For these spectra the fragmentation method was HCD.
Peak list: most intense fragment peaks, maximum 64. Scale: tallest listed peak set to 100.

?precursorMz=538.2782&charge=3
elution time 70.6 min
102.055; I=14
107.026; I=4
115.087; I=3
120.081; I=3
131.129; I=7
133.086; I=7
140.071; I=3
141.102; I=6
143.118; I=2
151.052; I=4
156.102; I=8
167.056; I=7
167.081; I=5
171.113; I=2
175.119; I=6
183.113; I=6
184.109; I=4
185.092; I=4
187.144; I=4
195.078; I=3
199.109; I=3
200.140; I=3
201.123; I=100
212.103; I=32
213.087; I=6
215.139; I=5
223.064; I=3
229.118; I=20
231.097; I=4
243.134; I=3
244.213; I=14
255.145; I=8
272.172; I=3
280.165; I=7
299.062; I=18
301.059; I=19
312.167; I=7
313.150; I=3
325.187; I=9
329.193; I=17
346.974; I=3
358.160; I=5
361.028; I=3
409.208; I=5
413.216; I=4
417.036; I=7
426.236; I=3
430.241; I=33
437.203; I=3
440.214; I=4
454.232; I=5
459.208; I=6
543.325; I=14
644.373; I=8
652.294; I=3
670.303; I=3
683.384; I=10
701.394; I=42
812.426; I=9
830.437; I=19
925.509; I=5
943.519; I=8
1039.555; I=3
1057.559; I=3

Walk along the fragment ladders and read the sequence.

The precursor appears at m/z 538.2782 with charge 3+; its neutral mass is 1611.813 Da.

y ions read from the C-terminal end; the starting point is water plus a proton (19.018):
y1 175.119: +156.101 = R
y2 272.172: +97.053 = P
y3 329.193: +57.021 = G
y4 430.241: +101.048 = T
y5 543.325: +113.084 = L/I
y6 644.373: +101.048 = T
y7 701.394: +57.021 = G
y8 830.437: +129.043 = E
y9 943.519: +113.082 = L/I
y10 1057.559: +114.040 = N
Step from the last y ion to MH+: 555.26 = unidentified residues

b series read N-terminus first; origin at a proton (1.007):
b2 229.118: +228.111 = possibly D + L/I, or E + V, or M + P
b3 358.160: +129.042 = E
b4 459.208: +101.048 = T
b6 670.303: +211.095 = possibly N + P

Between the cleavages of b 459.208 and y 1057.559, by the precursor mass: 97.06 = P

Result: <228.111>ETPNLEGTLTGPR, incomplete where a mass is shown. I and L are not distinguished.

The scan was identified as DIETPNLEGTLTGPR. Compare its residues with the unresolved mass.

228.111 = DI (calculated 228.111)
Whole peptide: calculated 1611.810 Da, measured 1611.813.

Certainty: very high
Explained peaks:
175.119: y1
272.172: y2
329.193: y3
430.241: y4
543.325: y5
644.373: y6
701.394: y7
830.437: y8
943.519: y9
1057.559: y10
229.118: b2
358.160: b3
459.208: b4
670.303: b6
255.145: y2-NH3
312.167: y3-NH3
413.216: y4-NH3
683.384: y7-H2O
812.426: y8-H2O
925.509: y9-H2O
1039.555: y10-H2O
652.294: b6-H2O
201.123: a2
171.113: int. TP-CO
184.109: int. PN-CO
187.144: int. TL-CO
199.109: int. TP
212.103: int. PN
213.087: int. ET-H2O
215.139: int. TL
231.097: int. ET
243.134: int. IE
313.150: int. TPN
325.187: int. PNL
426.236: int. TPNL
454.232: int. PNLE
102.055: imm(E)